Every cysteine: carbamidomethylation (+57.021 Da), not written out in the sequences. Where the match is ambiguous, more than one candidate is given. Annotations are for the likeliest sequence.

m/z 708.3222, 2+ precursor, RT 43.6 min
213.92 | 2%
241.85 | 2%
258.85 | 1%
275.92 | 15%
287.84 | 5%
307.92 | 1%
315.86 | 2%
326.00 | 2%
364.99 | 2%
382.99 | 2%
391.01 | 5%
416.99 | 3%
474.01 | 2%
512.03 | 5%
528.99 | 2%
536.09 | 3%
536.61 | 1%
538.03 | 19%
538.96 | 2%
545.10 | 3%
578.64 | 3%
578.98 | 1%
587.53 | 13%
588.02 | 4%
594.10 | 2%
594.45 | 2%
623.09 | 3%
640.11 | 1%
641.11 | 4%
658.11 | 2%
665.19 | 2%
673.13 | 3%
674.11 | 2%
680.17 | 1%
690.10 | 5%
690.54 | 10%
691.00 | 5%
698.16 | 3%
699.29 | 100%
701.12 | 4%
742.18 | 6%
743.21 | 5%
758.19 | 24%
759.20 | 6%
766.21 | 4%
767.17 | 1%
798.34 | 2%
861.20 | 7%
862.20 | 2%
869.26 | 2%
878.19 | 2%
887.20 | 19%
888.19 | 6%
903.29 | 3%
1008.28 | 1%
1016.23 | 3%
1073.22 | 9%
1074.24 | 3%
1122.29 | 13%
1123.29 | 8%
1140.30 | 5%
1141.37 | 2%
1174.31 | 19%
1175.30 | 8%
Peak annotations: 275.92 y2, 391.01 y3, 538.03 y4, 701.12 y5, 758.19 y6, 887.20 y7, 1016.23 y8, 1073.22 y9, 1174.31 y10, 587.53 y10^2+, 241.85 b2, 658.11 b6, 878.19 b8, 1140.30 b10, 326.00 b3-NH3, 382.99 b4-NH3, 512.03 b5-NH3, 640.11 b6-H2O, 641.11 b6-NH3, 698.16 b7-NH3, 861.20 b8-NH3, 1008.28 b9-NH3, 1122.29 b10-H2O, 699.29 parent-H2O^2+, 538.96 y4 isotope, 759.20 y6 isotope, 862.20 b8-NH3 isotope, 888.19 y7 isotope, 1074.24 y9 isotope, 1141.37 b10 isotope, 1175.30 y10 isotope
Match: QITGEEGYFDTR, 99%
Molecular formula: C61H90N16O23
Theoretical neutral mass: 1414.6365 Da
Precursor error: -4.7 ppm
Intensity explained: 75%
Bonds covered: 9 of 11
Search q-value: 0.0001
Order not fixed by the main ion series: Q1-I2, T11-R12

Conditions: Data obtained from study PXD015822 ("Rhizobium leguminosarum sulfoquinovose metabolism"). Species sampled: Rhizobium cf. leguminosarum. Conditions of this sample: material: whole cell lysate; treatment: sulfoquinovose. The protease here was trypsin. Instrument: LTQ Orbitrap Elite; fragmentation: CID. Low-resolution MS/MS; allow 0.5 m/z on fragment masses.